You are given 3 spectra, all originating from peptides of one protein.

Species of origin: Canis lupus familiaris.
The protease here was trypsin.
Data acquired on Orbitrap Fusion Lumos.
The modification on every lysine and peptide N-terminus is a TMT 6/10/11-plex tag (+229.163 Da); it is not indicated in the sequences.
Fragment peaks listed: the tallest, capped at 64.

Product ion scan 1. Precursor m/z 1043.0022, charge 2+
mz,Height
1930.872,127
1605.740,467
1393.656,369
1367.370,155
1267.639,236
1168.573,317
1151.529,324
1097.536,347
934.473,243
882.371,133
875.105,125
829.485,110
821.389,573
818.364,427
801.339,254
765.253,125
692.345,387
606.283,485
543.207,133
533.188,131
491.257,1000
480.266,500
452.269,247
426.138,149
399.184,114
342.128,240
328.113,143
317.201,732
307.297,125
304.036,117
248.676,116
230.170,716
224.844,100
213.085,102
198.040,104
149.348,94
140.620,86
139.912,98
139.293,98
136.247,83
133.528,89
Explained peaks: y4 (491.257), b1 (317.201), intact tag (230.170), b5 (821.389), b2 (480.266), y5 (606.283), y14 (1605.740), y7 (818.364), b4 (692.345), y12 (1393.656), b7 (1097.536), y10 (1151.529), b8 (1168.573), y7-NH3 (801.339), a2 (452.269), b6 (934.473), internal PDE (342.128), b9 (1267.639), internal PDD (328.113), internal PDDSQ (543.207), internal PD (213.085)
Likeliest peptide: SYPDEIYAVPDDSQTR
Estimated confidence: near certain, 99%

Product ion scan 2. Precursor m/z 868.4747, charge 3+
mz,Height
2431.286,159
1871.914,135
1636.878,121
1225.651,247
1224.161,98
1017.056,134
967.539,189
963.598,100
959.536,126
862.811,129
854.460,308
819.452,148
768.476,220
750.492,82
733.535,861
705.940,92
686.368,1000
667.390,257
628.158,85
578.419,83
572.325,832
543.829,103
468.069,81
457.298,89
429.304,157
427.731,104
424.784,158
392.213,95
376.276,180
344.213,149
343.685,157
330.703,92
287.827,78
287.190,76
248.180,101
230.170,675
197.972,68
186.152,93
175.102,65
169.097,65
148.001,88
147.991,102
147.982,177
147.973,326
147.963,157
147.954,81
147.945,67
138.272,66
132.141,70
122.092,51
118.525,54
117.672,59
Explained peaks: b5 (686.368), y2 (733.535), b4 (572.325), intact tag (230.170), b7 (854.460), y7++ (667.390), b8 (967.539), y1 (376.276), y3++ (424.784), a3 (429.304), b2 (344.213), y13++ (959.536), y10 (1636.878), y4 (963.598), b3 (457.298), b1 (287.190), internal PA (169.097)
Likeliest peptide: GGIDNPAITSDQELDDKK
Estimated confidence: near certain, 99%

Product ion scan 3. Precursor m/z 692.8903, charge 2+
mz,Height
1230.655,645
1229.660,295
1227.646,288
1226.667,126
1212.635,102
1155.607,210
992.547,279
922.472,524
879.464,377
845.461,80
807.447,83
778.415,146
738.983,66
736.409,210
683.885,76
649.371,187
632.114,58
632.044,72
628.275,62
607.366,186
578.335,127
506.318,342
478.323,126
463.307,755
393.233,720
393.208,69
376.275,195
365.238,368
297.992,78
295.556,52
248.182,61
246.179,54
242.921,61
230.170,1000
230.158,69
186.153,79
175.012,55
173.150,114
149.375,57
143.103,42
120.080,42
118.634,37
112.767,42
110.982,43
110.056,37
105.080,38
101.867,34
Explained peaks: intact tag (230.170), y2 (463.307), b1 (393.233), b6 (922.472), y6 (879.464), a1 (365.238), b2 (506.318), y7 (992.547), b4 (736.409), y1 (376.275), y4 (649.371), b3 (607.366), y5 (778.415), y3 (578.335), a2 (478.323), b5 (807.447), precursor-H2O++ (683.885)
Likeliest peptide: YITEADSK
Estimated confidence: near certain, 99%

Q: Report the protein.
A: Rho GTPase-activating protein 5 (ARHGAP5, A0A8C0SK80).